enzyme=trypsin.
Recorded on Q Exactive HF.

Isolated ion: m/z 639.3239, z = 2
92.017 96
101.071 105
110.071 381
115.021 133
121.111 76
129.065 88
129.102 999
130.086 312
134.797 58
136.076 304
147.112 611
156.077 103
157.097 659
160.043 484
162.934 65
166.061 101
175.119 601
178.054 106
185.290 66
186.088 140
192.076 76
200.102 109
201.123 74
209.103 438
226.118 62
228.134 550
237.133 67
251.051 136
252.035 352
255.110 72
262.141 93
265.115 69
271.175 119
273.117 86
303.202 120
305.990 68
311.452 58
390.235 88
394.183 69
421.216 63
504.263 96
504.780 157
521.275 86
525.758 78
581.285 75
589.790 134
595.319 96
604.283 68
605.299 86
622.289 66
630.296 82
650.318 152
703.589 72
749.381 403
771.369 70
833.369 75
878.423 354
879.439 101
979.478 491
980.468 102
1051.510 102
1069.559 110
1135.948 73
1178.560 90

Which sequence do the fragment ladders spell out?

In neutral form, the 2+ precursor at m/z 639.3239 has a mass of 1276.633 Da.

y ions in order from the C-terminus, measured from water plus a proton (19.018):
y1 147.112: +128.094 = K
y2 262.141: +115.029 = D
y3 390.235: +128.094 = K
y4 521.275: +131.040 = M
y5 650.318: +129.043 = E
y6 749.381: +99.063 = V
y7 878.423: +129.042 = E
y8 979.478: +101.055 = T
y? 1178.560: +199.082 = tentatively A + Q, order unknown
MH+ minus the last y ion: 99.08 = V

Beginning at a proton (1.007), read the b ions from the N-terminus:
b? 157.097: +156.090 = tentatively R, or G + V, order unknown
b? 228.134: +71.037 = A

Between the cleavages of b 157.097 and y 1178.560, by the precursor mass: 57.01 = G
Between the cleavages of b 228.134 and y 979.478, by the precursor mass: 71.04 = A

Result: VGAATEVEMKDK, 1276.633 Da (calculated).

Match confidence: 0.99
Ions assigned: 101.071 -> int. GA-CO | 129.065 -> int. GA | 129.102 -> a2 | 130.086 -> y1-NH3 | 147.112 -> y1 | 157.097 -> b2 | 200.102 -> int. GAA | 228.134 -> b3 | 262.141 -> y2 | 390.235 -> y3 | 521.275 -> y4 | 525.758 -> y9++ | 589.790 -> y11++ | 650.318 -> y5 | 749.381 -> y6 | 878.423 -> y7 | 979.478 -> y8 | 1178.560 -> y11